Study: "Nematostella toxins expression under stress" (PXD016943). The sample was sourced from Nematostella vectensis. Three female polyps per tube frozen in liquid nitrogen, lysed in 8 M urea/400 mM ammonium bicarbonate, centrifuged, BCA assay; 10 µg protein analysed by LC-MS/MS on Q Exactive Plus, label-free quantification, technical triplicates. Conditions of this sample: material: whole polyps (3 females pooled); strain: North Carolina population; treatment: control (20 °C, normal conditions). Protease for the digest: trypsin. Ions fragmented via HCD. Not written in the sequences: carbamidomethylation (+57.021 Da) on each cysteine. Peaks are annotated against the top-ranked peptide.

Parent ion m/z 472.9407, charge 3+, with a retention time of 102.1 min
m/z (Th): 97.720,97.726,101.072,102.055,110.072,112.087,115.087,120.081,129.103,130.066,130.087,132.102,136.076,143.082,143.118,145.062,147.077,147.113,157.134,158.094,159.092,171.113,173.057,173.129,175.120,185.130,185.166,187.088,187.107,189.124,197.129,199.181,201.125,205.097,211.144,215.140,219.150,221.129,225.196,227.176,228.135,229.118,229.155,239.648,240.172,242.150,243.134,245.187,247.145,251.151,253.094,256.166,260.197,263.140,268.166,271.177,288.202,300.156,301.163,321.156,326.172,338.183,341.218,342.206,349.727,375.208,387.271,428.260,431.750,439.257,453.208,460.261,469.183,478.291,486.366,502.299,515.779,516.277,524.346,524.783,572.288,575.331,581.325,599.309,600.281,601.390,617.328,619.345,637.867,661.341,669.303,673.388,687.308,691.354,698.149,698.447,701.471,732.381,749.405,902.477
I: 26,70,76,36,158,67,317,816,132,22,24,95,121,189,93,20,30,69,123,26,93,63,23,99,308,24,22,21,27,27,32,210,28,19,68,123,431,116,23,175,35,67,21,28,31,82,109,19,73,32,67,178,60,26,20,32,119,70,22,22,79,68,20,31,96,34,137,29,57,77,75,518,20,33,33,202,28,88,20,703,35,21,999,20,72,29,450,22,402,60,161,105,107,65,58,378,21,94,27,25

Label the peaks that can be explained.
102.055 is immonium E, 112.087 is immonium R-NH3, 115.087 is a(2), 120.081 is immonium F, 143.082 is b(2), 143.118 is internal-GL-CO, 157.134 is internal-AI-CO, 158.094 is y(1)-NH3, 171.113 is internal-GL, 175.120 is y(1), 185.130 is internal-AI, 199.181 is internal-IL-CO, 215.140 is internal-LE-CO, 227.176 is internal-IL, 239.648 is y(3)^2+, 242.150 is internal-GLA, 243.134 is internal-LE, 256.166 is b(3), 300.156 is internal-LEG, 375.208 is y(6)^2+, 431.750 is y(7)^2+, 460.261 is y(8)^2+, 478.291 is y(3), 515.779 is y(9)-H2O^2+, 524.783 is y(9)^2+, 581.325 is y(10)^2+, 637.867 is y(11)^2+, 661.341 is y(5)-NH3, 673.388 is y(12)^2+, 732.381 is y(6)-NH3, 749.405 is y(6)

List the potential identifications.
{"AAILEGLAAEFRR": "firm, 99%"}

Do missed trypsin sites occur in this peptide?
1 skipped, after R12.